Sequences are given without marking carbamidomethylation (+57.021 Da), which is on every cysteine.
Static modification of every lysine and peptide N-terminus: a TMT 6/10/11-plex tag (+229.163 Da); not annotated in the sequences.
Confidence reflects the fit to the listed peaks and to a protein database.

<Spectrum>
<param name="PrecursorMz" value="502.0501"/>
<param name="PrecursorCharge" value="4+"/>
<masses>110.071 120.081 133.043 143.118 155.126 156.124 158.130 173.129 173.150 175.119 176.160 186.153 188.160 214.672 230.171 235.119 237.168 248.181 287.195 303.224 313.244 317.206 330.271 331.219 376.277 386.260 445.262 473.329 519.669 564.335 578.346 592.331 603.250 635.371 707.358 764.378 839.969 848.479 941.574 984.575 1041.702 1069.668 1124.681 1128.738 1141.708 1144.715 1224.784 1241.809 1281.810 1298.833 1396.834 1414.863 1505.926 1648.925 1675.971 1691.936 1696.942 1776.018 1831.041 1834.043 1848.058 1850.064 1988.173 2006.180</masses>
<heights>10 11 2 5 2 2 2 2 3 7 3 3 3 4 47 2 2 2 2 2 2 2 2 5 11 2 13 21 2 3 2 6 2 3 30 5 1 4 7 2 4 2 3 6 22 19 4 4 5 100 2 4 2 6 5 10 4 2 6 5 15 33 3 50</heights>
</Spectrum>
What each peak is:
- Imm-F, 120.081
- intact tag, 230.171
- y2²⁺, 237.168
- a1, 303.224
- b1, 331.219
- y1, 376.277
- b2, 445.262
- y2, 473.329
- a3, 564.335
- b3, 592.331
- b4, 707.358
- b5, 764.378
- y7-NH3, 1224.784
- y7, 1241.809
- y8-NH3, 1281.810
- y8, 1298.833
- y9-NH3, 1396.834
Peptide call: TNFDGPSAKRPK
Estimated confidence: near certain, 99%
Close rivals: none
Calculated monoisotopic mass: 2004.1725 Da | Source protein: EKC/KEOPS complex subunit GON7 (GON7, Q9BXV9) | Order not shown by the fragments: P6-R10

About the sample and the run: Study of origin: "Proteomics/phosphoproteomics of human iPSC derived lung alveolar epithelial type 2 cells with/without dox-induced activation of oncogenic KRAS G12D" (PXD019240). Source organism: Homo sapiens. Recorded for this sample: strain: iPSC line with NKX2-1 GFP and SFTPC tdTomato reporters; material: iPSC-derived alveolar epithelial type 2 cells; genotype: doxycycline-inducible KRAS G12D in AAVS1; extract: whole proteome; tmt mix: doxycycline vs vehicle. Proteins were cut into peptides with trypsin. Instrument | Q Exactive HF-X. Where isotope peaks gave a fragment's charge, it was converted to its singly charged m/z.